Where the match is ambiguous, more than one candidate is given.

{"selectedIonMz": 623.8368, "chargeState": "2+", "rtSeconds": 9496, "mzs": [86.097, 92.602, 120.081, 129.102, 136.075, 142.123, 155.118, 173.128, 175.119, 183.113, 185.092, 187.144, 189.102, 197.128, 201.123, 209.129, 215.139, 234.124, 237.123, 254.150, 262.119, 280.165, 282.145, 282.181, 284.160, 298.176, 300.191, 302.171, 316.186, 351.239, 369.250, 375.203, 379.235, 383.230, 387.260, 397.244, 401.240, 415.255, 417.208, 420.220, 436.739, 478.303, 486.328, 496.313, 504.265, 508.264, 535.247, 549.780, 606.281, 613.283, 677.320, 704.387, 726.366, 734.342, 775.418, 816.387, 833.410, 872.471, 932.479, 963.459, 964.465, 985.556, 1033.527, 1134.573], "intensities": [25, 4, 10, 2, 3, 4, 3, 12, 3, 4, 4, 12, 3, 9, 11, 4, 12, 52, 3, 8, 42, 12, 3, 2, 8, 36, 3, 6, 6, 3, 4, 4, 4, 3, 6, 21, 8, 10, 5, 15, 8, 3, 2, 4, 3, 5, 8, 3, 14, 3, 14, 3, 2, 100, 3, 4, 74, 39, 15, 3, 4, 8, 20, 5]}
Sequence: [Carbamidomethyl]-GFLPATVDELK
ID confidence: fair, 65%
Precursor neutral mass: 1245.659 Da
Annotation: 86.097: immonium L/I; 120.081: immonium F; 129.102: y1-H2O; 234.124: a2; 262.119: b2; 282.181: LPA internal; 302.171: y5++; 375.203: b3; 383.230: LPAT internal; 436.739: y8++; 504.265: y4; 613.283: PATVDE internal; 704.387: y6; 775.418: y7; 872.471: y8; 985.556: y9

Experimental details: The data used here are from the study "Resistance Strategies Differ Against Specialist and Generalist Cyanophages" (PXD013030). Experimental condition: organism: Synechococcus; treatment: cyanophage infection. Proteins were proteolysed with trypsin. Fragment spectra were generated by HCD and measured on Q Exactive.